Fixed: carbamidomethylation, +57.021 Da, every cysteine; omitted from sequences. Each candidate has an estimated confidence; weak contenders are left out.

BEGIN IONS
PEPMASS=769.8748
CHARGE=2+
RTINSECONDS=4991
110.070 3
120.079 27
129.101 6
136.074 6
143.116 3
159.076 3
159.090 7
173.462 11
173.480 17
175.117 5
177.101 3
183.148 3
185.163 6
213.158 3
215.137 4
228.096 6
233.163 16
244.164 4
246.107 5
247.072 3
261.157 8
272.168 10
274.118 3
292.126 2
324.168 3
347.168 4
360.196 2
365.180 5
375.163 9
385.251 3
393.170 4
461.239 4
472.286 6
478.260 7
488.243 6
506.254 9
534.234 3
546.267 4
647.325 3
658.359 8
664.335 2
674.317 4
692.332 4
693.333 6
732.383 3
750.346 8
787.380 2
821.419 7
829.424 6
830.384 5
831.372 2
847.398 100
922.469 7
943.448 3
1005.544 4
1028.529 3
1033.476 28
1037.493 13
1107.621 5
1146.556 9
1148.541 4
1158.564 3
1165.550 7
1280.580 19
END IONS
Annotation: 175.117 = y1, 360.196 = y3, 546.267 = y5, 693.333 = y6, 750.346 = y7, 847.398 = y8, 1033.476 = y9, 1146.556 = y10, 647.325 = y11++, 159.076 = b2, 246.107 = b3, 393.170 = b4, 506.254 = b5, 692.332 = b6, 830.384 = y8-NH3, 228.096 = b3-H2O, 375.163 = b4-H2O, 488.243 = b5-H2O, 674.317 = b6-H2O, 365.180 = a4, 478.260 = a5, 664.335 = a6, 233.163 = int FL-CO, 261.157 = int FL, 274.118 = int GSF-H2O, 292.126 = int GSF, 120.079 = imm(F), 159.090 = imm(W)
Best hit: TGSFLWPGFGENAR
Probability correct: 0.99
Precursor error: +2.4 ppm
Matched intensity: 60%
Cleavages seen: 10 of 13
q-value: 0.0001
Residues the ladder does not order: T1-G2, G10-E11, N12-A13

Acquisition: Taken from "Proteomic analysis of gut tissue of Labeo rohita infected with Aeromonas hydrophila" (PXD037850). The sample under study is from Labeo rohita. The sample: material: intestine tissue; treatment: vehicle (PBS injection); time: 48 hours post infection. Protease used: trypsin. Precursors were fragmented using HCD; instrument: Orbitrap Fusion.